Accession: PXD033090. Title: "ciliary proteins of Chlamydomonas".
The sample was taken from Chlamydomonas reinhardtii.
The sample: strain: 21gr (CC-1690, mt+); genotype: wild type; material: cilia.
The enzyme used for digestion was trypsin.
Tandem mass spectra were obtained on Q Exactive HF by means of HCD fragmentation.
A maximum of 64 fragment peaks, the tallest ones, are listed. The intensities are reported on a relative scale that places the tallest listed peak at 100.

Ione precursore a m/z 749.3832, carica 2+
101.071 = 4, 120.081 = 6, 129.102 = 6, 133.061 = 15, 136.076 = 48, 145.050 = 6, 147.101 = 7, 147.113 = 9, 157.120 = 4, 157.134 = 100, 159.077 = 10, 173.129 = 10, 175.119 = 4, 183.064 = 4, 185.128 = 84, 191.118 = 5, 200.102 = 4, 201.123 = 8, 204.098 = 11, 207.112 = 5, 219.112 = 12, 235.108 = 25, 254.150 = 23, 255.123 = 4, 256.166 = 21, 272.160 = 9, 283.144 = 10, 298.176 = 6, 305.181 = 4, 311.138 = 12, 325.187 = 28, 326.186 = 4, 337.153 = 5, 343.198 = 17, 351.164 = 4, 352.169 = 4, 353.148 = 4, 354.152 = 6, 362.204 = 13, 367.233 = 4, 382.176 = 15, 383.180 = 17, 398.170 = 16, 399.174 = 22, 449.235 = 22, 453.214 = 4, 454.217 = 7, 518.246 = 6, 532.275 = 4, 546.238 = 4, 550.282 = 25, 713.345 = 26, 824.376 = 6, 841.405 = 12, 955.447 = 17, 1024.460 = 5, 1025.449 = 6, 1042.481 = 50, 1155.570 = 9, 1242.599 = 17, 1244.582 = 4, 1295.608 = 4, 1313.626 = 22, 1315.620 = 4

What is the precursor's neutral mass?
Taking the proton mass 1.00728 off the m/z and then multiplying by 2 gives 1496.752 Da.

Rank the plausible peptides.
- AIASLSNQYTSGGTK	firm, 99%

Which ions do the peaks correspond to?
101.071: imm. Q, 129.102: y1-H2O, 136.076: imm. Y, 147.113: y1, 157.134: a2, 159.077: internal AS, 173.129: internal SL-CO, 185.128: b2, 201.123: internal SL, 254.150: internal IAS-H2O, 256.166: b3, 272.160: internal IAS, 305.181: y3, 325.187: b4-H2O, 343.198: b4, 362.204: y4, 449.235: y5, 532.275: y6-H2O, 550.282: y6, 713.345: y7, 824.376: y8-NH3, 841.405: y8, 955.447: y9, 1024.460: y10-H2O, 1025.449: y10-NH3, 1042.481: y10, 1155.570: y11, 1242.599: y12, 1313.626: y13

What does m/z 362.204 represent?
That peak, m/z 362.204, is y4: the last 4 residues (GGTK), charge 1+.

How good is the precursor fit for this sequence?
Compared with the calculated m/z (749.3808), the error amounts to +3.2 ppm.